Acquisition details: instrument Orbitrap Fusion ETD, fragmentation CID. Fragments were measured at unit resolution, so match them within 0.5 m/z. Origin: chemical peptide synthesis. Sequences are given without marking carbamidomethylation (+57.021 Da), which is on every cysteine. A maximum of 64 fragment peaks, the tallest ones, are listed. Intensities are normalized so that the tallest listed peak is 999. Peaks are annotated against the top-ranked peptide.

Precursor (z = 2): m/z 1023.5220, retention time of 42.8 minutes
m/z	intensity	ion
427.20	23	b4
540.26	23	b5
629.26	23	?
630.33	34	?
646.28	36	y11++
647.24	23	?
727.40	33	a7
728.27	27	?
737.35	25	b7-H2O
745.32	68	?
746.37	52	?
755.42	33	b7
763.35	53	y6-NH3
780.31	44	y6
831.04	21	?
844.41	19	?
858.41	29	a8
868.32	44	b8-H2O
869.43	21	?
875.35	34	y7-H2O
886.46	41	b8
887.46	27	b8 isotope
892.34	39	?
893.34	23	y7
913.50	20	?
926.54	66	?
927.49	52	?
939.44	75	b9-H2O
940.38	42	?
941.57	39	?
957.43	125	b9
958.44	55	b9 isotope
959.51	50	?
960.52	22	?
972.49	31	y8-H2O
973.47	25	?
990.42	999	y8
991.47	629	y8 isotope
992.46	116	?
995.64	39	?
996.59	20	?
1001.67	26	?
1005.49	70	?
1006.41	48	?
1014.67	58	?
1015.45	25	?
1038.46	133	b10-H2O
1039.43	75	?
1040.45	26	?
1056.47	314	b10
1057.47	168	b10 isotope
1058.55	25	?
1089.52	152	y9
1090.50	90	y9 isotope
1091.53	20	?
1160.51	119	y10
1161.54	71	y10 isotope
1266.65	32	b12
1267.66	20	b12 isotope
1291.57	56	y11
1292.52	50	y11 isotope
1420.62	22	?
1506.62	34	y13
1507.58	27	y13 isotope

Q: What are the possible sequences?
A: PTIDLSQMAVPIQM(+15.99)TQEK [very strong, 99%]

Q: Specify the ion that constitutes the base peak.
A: m/z 990.42 is assigned as y8, that is, the last 8 residues (PIQMTQEK), charge 1+.